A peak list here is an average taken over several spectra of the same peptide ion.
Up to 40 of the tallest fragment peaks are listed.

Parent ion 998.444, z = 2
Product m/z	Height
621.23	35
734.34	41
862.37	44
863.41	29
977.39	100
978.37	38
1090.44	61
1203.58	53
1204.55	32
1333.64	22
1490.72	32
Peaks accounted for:
y5: 621.23
y6 +L: 734.34
y7 +Q: 862.37
y8 +D: 977.39
y9 +I: 1090.44
y10 +L: 1203.58
y13 +GTE: 1490.72
y7 iso1: 863.41
y8 iso1: 978.37
y10 iso1: 1204.55
Proposed sequence: NDEM[Oxidation]GTELIDQLTSEER [0.90]
Modifications: oxidation on M4; Formula: C79H130N22O36S; Matched intensity: 95%; Order not fixed by the main ion series: N1-M4, G5-E7, T13-R17

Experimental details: Species sampled: Zea mays. For these spectra the fragmentation method was HCD. MS2 resolution: low (0.5 m/z tolerance).